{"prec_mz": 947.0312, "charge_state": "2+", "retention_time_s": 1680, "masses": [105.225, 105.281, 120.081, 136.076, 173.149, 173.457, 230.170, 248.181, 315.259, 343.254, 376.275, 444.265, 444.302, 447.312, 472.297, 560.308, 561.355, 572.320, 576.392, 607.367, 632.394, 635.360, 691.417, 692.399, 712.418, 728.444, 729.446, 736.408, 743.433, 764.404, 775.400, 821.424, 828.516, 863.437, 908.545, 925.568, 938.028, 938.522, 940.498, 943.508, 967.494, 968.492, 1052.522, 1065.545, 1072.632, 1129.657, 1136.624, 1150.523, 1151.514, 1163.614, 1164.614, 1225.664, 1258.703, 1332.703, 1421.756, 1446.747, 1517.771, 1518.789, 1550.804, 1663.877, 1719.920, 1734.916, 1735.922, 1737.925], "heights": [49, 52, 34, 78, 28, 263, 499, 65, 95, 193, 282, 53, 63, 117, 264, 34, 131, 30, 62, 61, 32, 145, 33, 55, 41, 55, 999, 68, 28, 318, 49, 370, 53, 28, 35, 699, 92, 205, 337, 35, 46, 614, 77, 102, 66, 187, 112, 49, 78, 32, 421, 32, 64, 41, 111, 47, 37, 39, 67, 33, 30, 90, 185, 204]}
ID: [TMT6plex]-LEYEGFPVPANAK[TMT6plex] (prob. 99%)
Modified residues: a TMT 6/10/11-plex tag on the N-terminus and a TMT 6/10/11-plex tag on K13 | Elemental formula: C83[13C]8H139N17[15N]2O24 | Calculated monoisotopic mass: 1892.0449 Da | Mass error: +1.5 ppm | Explained intensity: 80% | Backbone bonds with an ion: 12 of 12 | Protein's organism: Homo sapiens | Residues whose order the peaks leave open: none
Matched peaks:
* 729.446 = y5
* 925.568 = y7
* 968.492 = b6
* 230.170 = tag ion
* 1164.614 = b8
* 821.424 = b5
* 940.498 = a6
* 764.404 = b4
* 376.275 = y1
* 472.297 = b2
* 938.522 = p-NH3^2
* 343.254 = b1
* 1129.657 = y9
* 635.360 = b3
* 561.355 = y3
* 447.312 = y2
* 1136.624 = a8
* 1421.756 = y11
* 1065.545 = b7
* 315.259 = a1
* 938.028 = p-H2O^2
* 136.076 = imm. Y
* 736.408 = a4
* 1550.804 = y12
* 1072.632 = y8
* 1258.703 = y10
* 444.302 = a2
* 607.367 = a3
* 828.516 = y6
* 1446.747 = b11
* 1332.703 = b10
* 712.418 = y5-NH3
* 1517.771 = b12
* 908.545 = y7-NH3
* 120.081 = imm. F
* 632.394 = y4
Probable co-eluting peptide: [TMT6plex]-GLC[Carbamidomethyl]TNSC[Carbamidomethyl]QYQDLLSNC[Carbamidomethyl]DSLK[TMT6plex], 3+, precursor 945.45. Ions: b3 560.308, y3 576.392, y4 691.417, b5 775.400, y7 1052.522, b8 1150.523

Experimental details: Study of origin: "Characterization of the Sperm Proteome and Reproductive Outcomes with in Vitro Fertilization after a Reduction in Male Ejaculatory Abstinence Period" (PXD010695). The sample was prepared from Homo sapiens. Recorded for this sample: material: sperm from semen; clinical group: normal. Proteolysis was carried out with trypsin. The mass spectrometer used was Orbitrap Fusion, with HCD as the fragmentation method.